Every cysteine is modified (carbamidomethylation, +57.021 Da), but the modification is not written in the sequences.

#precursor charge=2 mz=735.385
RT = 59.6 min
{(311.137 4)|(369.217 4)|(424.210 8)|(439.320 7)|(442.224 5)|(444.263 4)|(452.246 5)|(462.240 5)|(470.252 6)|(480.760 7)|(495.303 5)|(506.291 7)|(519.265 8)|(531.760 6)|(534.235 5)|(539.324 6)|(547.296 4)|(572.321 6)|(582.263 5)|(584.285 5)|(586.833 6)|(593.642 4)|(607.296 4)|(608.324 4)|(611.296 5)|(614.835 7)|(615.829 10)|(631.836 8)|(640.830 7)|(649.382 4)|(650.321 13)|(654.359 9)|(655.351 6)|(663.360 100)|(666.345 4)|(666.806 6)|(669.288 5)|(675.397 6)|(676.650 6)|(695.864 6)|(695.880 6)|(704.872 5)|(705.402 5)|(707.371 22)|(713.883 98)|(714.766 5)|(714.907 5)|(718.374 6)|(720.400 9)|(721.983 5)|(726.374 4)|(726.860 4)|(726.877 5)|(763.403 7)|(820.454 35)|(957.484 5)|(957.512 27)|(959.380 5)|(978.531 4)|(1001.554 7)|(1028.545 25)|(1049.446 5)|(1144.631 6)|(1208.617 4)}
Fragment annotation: 707.371 [y6], 820.454 [y7], 957.512 [y8], 1028.545 [y9], 614.835 [y11²⁺], 663.360 [y12²⁺], 442.224 [b4], 650.321 [b6], 763.403 [b7], 470.252 [y8-H2O²⁺], 654.359 [y12-H2O²⁺], 726.877 [p-NH3²⁺]
Sequence: [+43.0058]-TPSLAHLVTCLSK - very likely, 85%
Calculated mass: 1468.7708 Da; Measured neutral mass: 1468.755 Da; Order taken from the database: S3-L4, V8-K13

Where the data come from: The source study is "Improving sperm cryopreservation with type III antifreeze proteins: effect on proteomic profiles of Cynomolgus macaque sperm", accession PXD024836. Conditions of this sample: organism: Macaca fascicularis; material: sperm. Digestion was done with trypsin. The data come from timsTOF Pro.